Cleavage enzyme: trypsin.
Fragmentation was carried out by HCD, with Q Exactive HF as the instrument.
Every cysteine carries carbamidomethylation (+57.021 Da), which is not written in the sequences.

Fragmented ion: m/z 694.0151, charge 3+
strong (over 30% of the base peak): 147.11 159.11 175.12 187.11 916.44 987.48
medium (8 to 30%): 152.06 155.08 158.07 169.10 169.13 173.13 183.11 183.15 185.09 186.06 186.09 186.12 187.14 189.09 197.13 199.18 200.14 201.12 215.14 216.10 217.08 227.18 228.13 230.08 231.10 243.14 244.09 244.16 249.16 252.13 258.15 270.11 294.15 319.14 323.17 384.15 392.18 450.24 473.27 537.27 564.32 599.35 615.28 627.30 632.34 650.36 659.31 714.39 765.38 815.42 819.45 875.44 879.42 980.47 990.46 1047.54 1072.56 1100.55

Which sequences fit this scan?
- TRVLEDSDALTNDLSGVM[+15.9949]K (prob. 99%)

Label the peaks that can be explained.
147.11  y_1+
258.15  int(LSG)
294.15  y_2+
450.24  y_4+
473.27  y_5-CH4SO+
537.27  y_5+
599.35  b_5+
632.34  y_6-H2O+
650.36  y_6+
714.39  b_6+
765.38  y_7+
879.42  y_8+
916.44  b_8+
980.47  y_9+
987.48  b_9+
1100.55  b_10+

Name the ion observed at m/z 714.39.
m/z 714.39 is due to b_6+, that is, the first 6 residues (TRVLED), charge 1+.

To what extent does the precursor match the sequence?
Error +3.9 ppm vs. calculated m/z 694.0124.

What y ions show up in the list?
y1, y2, y4, y5, y6, y7, y8 and y9.

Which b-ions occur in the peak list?
b5, b6, b8, b9 and b10.